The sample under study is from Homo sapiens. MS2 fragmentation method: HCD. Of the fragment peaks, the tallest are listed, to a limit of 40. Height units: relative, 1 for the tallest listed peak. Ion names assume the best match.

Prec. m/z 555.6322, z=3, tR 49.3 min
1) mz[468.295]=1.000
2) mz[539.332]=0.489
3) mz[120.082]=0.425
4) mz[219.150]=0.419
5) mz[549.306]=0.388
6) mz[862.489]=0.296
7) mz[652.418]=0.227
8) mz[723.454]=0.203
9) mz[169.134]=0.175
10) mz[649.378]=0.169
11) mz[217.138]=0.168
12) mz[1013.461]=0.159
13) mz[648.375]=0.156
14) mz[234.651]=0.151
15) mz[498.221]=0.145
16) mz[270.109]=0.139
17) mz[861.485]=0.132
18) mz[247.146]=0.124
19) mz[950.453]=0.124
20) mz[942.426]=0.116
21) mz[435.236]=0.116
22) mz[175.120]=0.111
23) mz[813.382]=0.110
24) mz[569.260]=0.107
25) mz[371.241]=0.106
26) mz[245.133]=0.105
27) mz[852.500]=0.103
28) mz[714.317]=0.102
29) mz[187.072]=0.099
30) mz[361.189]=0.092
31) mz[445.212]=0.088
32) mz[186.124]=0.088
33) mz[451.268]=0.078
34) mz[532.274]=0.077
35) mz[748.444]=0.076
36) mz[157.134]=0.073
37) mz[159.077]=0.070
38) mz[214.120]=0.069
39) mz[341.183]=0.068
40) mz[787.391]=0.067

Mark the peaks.
y4 (468.295) | y5 (539.332) | y6 (652.418) | y7 (723.454) | a2 (217.138) | b10 (1013.461) | y4(2+) (234.651) | PGDVE internal (498.221) | PGD internal (270.109) | b9 (942.426) | y1 (175.120) | b8 (813.382) | PGDVEA internal (569.260) | y3 (371.241) | b2 (245.133) | y8 (852.500) | b7 (714.317) | b4 (445.212) | y3(2+) (186.124) | y4-NH3 (451.268)

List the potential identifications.
LMEAPGDVEALAPPVR, 99%

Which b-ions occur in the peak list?
b2, b4, b7, b8, b9 and b10.

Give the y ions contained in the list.
y1, y3, y4, y5, y6, y7 and y8.

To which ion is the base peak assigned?
Peak m/z 468.295 -> y4: the last 4 residues (PPVR), charge 1+.